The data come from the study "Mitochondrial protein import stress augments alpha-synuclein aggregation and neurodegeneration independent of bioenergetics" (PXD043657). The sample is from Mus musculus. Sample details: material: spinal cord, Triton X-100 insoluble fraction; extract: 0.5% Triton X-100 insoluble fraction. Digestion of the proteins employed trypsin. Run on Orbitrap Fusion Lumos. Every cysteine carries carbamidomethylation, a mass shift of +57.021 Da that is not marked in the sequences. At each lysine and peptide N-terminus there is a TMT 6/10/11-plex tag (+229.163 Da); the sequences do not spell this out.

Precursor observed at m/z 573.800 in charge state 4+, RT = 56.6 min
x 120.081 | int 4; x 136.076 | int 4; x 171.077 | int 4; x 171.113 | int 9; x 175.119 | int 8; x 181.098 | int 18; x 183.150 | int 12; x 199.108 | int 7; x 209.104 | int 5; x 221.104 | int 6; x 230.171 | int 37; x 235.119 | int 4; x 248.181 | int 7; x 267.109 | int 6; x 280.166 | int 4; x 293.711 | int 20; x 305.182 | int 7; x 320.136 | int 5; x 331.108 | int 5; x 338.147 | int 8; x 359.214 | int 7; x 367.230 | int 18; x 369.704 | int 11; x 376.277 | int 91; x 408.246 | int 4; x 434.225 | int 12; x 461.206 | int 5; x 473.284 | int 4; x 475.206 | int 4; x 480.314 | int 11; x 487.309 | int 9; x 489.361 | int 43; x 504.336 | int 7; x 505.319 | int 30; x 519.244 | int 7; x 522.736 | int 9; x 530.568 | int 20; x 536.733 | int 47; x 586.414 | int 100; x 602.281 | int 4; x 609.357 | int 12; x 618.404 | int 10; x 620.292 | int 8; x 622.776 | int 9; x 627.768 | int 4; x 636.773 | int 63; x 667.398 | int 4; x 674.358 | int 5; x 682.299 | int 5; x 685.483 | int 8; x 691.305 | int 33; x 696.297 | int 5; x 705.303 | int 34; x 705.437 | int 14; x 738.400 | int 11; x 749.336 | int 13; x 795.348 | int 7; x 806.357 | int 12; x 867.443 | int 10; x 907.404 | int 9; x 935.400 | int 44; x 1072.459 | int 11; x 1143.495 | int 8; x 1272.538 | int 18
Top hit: ECTEGEHAEHPTVPLK
Match probability: 99%
Modified residues: only the fixed ones | Chemical formula: C93[13C]8H160N24[15N]2O32S | Calculated monoisotopic mass: 2291.1622 Da | Intensity explained: 68% | Bonds covered: 14 of 15 | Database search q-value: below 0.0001 | Observed mass: 2291.171 Da
What each peak is: y3 at 586.414, y1 at 376.277, b9 2+ at 636.773, b7 2+ at 536.733, b6 at 935.400, y2 at 489.361, cleaved tag at 230.171, b10 2+ at 705.303, y3 2+ at 293.711, b9 at 1272.538, PT-H2O internal at 181.098, b4 at 749.336, b5 at 806.357, b7 at 1072.459, a6 at 907.404, PT-CO internal at 171.113, b3 at 620.292, EHA internal at 338.147, y4 at 685.483, b8 at 1143.495, b2 at 519.244, b1 at 359.214, PT internal at 199.108, b12-H2O 2+ at 795.348, EH internal at 267.109, b10-H2O 2+ at 696.297, HA internal at 209.104, EHA-H2O internal at 320.136, b9-H2O 2+ at 627.768, HP internal at 235.119, b3-H2O at 602.281, HAEH internal at 475.206